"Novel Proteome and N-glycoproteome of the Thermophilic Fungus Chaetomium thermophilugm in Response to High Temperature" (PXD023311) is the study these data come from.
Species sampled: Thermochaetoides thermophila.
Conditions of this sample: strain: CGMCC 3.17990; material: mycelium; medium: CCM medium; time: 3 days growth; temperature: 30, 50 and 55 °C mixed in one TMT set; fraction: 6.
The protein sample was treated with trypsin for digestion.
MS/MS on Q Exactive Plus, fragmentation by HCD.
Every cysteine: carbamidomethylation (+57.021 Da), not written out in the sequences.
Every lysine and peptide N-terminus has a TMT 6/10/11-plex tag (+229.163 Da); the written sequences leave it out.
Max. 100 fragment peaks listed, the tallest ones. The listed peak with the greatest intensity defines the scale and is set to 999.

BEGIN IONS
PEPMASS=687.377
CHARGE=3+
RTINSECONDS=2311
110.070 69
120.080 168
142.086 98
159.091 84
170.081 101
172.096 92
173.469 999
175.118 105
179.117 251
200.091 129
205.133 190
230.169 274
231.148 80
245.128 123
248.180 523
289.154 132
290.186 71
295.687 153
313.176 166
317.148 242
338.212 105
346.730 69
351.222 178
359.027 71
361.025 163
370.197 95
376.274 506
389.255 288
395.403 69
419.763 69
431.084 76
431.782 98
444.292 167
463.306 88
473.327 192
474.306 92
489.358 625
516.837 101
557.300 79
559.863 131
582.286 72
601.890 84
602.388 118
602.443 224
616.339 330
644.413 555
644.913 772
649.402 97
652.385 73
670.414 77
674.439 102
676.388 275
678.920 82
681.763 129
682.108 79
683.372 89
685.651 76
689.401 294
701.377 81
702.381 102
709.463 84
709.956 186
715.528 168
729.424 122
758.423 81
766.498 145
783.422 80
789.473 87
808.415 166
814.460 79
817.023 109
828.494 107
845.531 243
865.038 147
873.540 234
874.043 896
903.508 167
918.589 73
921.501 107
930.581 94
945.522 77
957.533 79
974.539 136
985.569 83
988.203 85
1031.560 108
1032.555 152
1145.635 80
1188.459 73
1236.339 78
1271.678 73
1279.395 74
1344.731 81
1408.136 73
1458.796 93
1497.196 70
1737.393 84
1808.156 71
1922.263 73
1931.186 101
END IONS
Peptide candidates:
- FDAILGGAEEVLGDLGVR (confidence 0.90)
Formula: C89[13C]4H151N22[15N]O29
Monoisotopic mass: 2059.1153 Da
Share of listed intensity explained: 13%
From protein: Acyl-CoA dehydrogenase-like protein (CTHT_0063350, G0SED4)
Residues: 490-507
Observed mass: 2059.109 Da
Fragment annotation: 120.080 immonium F | 175.118 y1 | 230.169 intact tag | 444.292 y4 | 616.339 y6 | 676.388 b4 | 729.424 y7 | 789.473 b5 | 828.494 y8 | 903.508 b7 | 957.533 y9 | 974.539 b8 | 1271.678 y13